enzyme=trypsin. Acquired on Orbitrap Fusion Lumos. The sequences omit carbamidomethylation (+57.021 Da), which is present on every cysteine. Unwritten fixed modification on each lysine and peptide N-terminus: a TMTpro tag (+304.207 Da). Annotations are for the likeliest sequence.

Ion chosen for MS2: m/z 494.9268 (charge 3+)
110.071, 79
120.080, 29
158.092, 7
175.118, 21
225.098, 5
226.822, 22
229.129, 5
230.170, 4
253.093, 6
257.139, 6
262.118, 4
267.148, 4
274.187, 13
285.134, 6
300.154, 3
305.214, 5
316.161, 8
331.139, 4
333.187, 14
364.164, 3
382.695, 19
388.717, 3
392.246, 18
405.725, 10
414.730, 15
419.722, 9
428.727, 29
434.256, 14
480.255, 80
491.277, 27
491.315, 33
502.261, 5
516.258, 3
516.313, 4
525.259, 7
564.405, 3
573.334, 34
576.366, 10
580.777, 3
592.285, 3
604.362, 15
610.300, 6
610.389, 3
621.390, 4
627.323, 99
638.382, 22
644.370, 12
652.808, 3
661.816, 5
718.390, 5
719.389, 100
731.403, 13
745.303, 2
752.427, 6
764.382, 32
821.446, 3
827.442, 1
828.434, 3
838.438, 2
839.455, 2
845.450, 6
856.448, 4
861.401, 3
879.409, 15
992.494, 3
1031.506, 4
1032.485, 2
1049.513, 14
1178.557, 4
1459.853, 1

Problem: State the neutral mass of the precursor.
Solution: 1481.759 Da, found by subtracting 1.00728 from the m/z and multiplying the difference by 3.

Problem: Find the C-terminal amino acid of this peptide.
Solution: R, arginine.

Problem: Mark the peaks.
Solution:
y1 +R: 175.12
y3 +SA: 333.19
y4 +F: 480.26
y5 +F: 627.32
y6 +H: 764.38
y6++: 382.70
y7 +D: 879.41
y8 +L: 992.49
y9 +G: 1049.51
y9++: 525.26
b1 +E: 434.26
b2 +G: 491.28
b3 +L: 604.36
b4 +D: 719.39
b5 +H: 856.45
b5++: 428.73
b6++ +F: 502.26
y1-NH3: 158.09
y2-NH3: 229.13
y3-NH3: 316.16
y5-NH3: 610.30
y7-H2O: 861.40
y9-H2O: 1031.51
y9-NH3: 1032.49
y9-H2O++: 516.26
b5-H2O: 838.44
b5-H2O++: 419.72
a3: 576.37
internal DH-CO: 225.10
internal DH: 253.09
internal HF-CO: 257.14
internal HF: 285.13
imm(H): 110.07
imm(F): 120.08
tag ion: 305.21

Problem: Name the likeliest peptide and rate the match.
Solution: EGLDHFFSAR
Posterior probability: 99%
Other contenders: nothing close
Apparently also in the isolation window: SVFNSAGLEVR, charge 3, m/z 494.95; its peaks: y2 274.19, b2 491.32, y4 516.31, y5 573.33, b3 638.38, y6 644.37, y7 731.40, b4 752.43, b5 839.46, y8 845.45